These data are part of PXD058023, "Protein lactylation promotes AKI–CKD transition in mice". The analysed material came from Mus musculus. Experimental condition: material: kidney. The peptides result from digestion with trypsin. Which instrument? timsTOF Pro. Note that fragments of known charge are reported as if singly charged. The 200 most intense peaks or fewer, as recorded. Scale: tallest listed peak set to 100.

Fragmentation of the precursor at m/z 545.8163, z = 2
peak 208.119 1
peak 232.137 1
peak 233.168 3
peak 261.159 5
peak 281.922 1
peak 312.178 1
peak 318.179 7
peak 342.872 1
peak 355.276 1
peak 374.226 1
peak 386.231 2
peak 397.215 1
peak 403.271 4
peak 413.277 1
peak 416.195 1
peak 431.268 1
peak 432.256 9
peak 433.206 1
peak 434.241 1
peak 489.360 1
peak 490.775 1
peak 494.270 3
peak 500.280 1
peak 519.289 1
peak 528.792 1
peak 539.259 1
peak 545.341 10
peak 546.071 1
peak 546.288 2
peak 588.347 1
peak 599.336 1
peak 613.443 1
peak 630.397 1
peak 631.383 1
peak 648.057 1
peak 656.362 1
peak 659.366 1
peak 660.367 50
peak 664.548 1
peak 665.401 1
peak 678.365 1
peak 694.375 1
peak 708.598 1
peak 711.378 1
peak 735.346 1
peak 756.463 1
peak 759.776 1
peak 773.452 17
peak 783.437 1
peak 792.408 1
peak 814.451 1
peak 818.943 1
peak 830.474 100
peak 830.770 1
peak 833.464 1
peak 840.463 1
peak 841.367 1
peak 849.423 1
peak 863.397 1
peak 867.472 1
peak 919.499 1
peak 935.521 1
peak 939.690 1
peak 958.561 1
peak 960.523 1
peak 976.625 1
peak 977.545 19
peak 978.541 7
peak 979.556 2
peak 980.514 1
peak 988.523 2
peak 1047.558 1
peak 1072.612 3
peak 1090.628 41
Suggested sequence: LFGLDIK(+72.02)GR
Assignment confidence: moderate, 75%
Other contenders: none of these, very weak, 25%
Fragment assignments:
- 830.47: y7
- 660.37: y5
- 1090.63: precursor
- 977.55: y8
- 773.45: y6
- 432.26: y3
- 978.54: y8+i
- 318.18: b3
- 261.16: b2
- 403.27: a4
- 233.17: a2
- 431.27: b4
- 232.14: y2
- 433.21: int. FGLD
- 960.52: y8-NH3